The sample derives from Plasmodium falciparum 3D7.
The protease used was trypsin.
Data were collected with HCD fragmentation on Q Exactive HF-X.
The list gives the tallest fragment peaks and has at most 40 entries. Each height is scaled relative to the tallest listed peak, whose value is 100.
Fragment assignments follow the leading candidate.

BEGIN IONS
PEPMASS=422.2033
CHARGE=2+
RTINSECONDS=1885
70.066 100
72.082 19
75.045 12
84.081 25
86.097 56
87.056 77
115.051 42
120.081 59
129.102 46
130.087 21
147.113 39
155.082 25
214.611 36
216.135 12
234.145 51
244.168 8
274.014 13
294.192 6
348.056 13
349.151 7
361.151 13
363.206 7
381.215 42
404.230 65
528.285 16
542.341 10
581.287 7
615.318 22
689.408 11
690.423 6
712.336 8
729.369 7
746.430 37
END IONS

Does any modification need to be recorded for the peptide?
None to report.

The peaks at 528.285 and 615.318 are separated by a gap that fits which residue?
Subtraction gives 87.033, which matches the residue mass of serine (S) (87.032).

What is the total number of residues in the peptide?
Residues: 8.

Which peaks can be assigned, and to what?
147.113 [y1 +K], 234.145 [y2 +S], 381.215 [y3 +F], 528.285 [y4 +F], 615.318 [y5 +S], 115.051 [b2 +GG], 129.102 [y1-H2O], 130.087 [y1-NH3], 216.135 [y2-H2O], 363.206 [y3-H2O], 712.336 [y6-NH3], 87.056 [a2], 349.151 [int(NSF)], 84.081 [imm. K-NH3], 120.081 [imm. F]

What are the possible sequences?
GGNSFFSK, 99%

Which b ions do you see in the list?
b2.

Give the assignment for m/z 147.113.
m/z 147.113 is y1: the last residue (K), charge 1+.